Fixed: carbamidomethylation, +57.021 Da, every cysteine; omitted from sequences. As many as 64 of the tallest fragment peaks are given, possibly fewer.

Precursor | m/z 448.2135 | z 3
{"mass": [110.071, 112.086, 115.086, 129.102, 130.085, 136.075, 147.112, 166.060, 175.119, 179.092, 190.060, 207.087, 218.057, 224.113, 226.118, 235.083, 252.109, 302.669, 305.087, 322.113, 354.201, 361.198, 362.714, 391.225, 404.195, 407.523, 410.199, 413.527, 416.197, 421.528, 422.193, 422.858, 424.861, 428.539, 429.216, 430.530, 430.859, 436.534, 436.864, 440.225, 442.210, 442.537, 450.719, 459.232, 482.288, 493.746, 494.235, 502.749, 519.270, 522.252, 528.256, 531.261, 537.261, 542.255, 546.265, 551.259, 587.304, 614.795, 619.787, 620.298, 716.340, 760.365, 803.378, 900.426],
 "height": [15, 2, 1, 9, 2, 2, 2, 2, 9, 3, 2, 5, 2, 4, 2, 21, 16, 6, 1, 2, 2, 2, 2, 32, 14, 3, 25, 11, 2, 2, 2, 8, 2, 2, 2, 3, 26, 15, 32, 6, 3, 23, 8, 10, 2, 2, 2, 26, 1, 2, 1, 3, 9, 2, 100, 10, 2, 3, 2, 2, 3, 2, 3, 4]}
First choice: NHSSPSERSWR 0.99
Theoretical neutral mass: 1341.6174 Da | Precursor error: +0.9 ppm | Bonds covered: 7 of 10
Marked peaks: y1 +R = 175.119 | y2 +W = 361.198 | y4^2 +RS = 302.669 | y7^2 +PSE = 459.232 | y8^2 +S = 502.749 | y9^2 +S = 546.265 | y10^2 +H = 614.795 | y10^3 = 410.199 | b2 +NH = 252.109 | y4-17 = 587.304 | y5-17 = 716.340 | y6-17 = 803.378 | y7-17 = 900.426 | y7-17^2 = 450.719 | y8-18^2 = 493.746 | y8-17^2 = 494.235 | y9-18^2 = 537.261 | b2-17 = 235.083 | b3-17 = 322.113 | a2 = 224.113 | precursor-18^3 = 442.210 | precursor-17^3 = 442.537 | Imm-H = 110.071 | Imm-R-17 = 112.086

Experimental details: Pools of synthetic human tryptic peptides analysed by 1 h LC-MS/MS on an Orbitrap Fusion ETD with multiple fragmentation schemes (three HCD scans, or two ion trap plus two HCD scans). Conditions of this sample: run type: standard. The peptide ions were fragmented by HCD. These are synthetic peptides, not a digest.